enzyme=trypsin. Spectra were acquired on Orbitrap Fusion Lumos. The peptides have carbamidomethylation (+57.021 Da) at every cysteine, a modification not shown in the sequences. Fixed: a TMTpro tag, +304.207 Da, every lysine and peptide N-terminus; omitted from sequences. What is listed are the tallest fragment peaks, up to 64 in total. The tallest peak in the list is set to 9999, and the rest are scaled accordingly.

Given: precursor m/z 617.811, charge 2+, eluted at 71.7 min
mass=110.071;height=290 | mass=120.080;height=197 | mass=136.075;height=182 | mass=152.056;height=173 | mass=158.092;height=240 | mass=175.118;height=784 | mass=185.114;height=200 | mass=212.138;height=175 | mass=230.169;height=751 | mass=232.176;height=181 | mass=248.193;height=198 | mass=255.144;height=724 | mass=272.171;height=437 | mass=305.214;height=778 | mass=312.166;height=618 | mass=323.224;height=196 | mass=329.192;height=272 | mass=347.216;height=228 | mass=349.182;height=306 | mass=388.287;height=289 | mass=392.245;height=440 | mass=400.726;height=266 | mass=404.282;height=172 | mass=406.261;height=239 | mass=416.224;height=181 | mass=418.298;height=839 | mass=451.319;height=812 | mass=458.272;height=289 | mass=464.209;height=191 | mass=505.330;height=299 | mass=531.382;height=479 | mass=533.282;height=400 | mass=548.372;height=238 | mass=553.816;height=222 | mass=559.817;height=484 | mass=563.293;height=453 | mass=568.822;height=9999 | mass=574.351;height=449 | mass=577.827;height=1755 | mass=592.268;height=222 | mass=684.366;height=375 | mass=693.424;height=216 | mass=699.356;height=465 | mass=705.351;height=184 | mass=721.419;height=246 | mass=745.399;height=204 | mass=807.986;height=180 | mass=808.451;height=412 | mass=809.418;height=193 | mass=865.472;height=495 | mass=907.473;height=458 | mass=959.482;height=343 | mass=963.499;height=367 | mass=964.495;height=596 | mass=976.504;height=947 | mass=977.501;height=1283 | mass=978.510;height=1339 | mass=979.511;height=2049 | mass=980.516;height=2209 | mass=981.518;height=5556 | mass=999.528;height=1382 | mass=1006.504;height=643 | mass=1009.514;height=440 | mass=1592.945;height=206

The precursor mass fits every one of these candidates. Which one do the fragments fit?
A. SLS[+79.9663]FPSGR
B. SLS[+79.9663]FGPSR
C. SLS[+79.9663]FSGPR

Option C: SLS[+79.9663]FSGPR. Number of matched b and y ions: 5 for A, 5 for B and 7 for C.

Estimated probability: 0.99
Ions assigned: 120.080 imm F, 158.092 y1-NH3, 175.118 y1, 255.144 y2-NH3, 272.171 y2, 305.214 intact tag, 312.166 y3-NH3, 329.192 y3, 392.245 b1, 416.224 y4, 505.330 b2, 563.293 y5, 568.822 p-H3PO4++, 574.351 b3-H3PO4, 721.419 b4-H3PO4, 745.399 y7-H3PO4, 808.451 b5-H3PO4, 865.472 b6-H3PO4